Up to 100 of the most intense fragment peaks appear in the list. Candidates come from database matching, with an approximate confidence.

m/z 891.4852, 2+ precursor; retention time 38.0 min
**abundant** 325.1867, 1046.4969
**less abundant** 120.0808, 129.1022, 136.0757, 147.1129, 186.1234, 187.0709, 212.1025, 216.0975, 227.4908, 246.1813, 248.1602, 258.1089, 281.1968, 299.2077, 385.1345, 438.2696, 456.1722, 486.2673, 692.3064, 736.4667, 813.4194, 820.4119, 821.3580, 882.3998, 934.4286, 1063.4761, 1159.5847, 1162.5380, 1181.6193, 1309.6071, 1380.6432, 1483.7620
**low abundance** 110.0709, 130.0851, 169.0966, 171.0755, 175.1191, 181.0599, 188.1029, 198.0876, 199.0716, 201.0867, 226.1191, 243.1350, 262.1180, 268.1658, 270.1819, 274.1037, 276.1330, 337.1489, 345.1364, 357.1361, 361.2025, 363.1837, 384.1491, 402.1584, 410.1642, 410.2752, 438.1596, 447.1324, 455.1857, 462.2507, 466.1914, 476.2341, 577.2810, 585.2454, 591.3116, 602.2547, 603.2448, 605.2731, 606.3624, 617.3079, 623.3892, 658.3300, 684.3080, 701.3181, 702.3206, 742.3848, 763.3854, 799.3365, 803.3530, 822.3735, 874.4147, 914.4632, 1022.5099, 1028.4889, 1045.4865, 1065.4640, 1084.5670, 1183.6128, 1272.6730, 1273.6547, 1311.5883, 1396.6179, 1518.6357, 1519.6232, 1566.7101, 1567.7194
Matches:
1. GKIPNLLPEGSVDVDTK, almost certain, 99%
Modifications: none
Error: -0.7 ppm
Cleavages seen: 12 of 16
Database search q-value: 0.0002
Protein match: Uncharacterized protein (LOC281376, F1MG91)
Organism: Bos taurus
Neutral mass: 1780.956 Da
Order not fixed by the main ion series: G1-K2, P4-N5, P8-E9, S11-V12
Matched peaks: 129.1022 [y1-H2O], 130.0851 [y1-NH3], 147.1129 [y1], 169.0966 [b2-NH3], 186.1234 [b2], 248.1602 [y2], 274.1037 [int EGS], 281.1968 [b3-H2O], 299.2077 [b3], 325.1867 [int IPN], 363.1837 [y3], 438.2696 [int IPNL], 462.2507 [y4], 577.2810 [y5], 606.3624 [b6-NH3], 623.3892 [b6], 736.4667 [b7], 742.3848 [y14++], 763.3854 [y7], 820.4119 [y8], 1028.4889 [y10-H2O], 1046.4969 [y10], 1159.5847 [y11], 1272.6730 [y12], 1483.7620 [y14]
Likely co-fragmented peptide: QSGEAFVELESEDDVK, 2+, precursor 891.41. Ions: 216.0975 [b2], 246.1813 [y2], 402.1584 [b4], 476.2341 [y4], 605.2731 [y5], 692.3064 [y6], 1063.4761 [y9], 1309.6071 [y11], 1380.6432 [y12], 1566.7101 [y14]

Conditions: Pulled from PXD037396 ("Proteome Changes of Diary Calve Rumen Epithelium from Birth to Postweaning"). Species sampled: Bos taurus. Recorded for this sample: strain: Holstein; material: rumen epithelium. The proteins underwent trypsin digestion. Mass spectrometer: Q Exactive HF. Fragmentation method: HCD.